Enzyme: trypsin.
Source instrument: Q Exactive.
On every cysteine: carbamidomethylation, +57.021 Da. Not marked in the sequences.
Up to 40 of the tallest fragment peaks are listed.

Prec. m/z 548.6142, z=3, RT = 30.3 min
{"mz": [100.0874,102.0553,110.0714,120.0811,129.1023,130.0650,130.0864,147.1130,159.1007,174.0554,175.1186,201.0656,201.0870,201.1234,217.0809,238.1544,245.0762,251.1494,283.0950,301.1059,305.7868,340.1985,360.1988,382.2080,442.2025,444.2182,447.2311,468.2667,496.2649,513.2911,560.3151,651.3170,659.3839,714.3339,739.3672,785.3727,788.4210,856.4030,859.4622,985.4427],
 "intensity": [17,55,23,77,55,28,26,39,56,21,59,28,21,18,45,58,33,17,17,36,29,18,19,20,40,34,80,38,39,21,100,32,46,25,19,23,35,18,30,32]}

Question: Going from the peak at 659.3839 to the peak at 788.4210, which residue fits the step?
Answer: gap=129.0371; residue=glutamate (E); residue mass=129.0426

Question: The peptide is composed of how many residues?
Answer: A total of 16 residues.

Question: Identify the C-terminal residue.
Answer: Arginine, written R.

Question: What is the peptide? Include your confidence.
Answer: {"RGPGGAW[+31.9898]AAEVISNAR": "90%"}

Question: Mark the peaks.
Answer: y1 at 175.1186, y3 at 360.1988, y4 at 447.2311, y5 at 560.3151, y6 at 659.3839, y7 at 788.4210, y8 at 859.4622, b6 at 496.2649, b7 at 714.3339, b8 at 785.3727, b9 at 856.4030, b10 at 985.4427, a6 at 468.2667, E immonium at 102.0553

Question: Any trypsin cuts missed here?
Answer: 1 missed: after R1.

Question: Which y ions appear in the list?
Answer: y1, y3, y4, y5, y6, y7 and y8.

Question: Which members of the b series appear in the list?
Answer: b6, b7, b8, b9 and b10.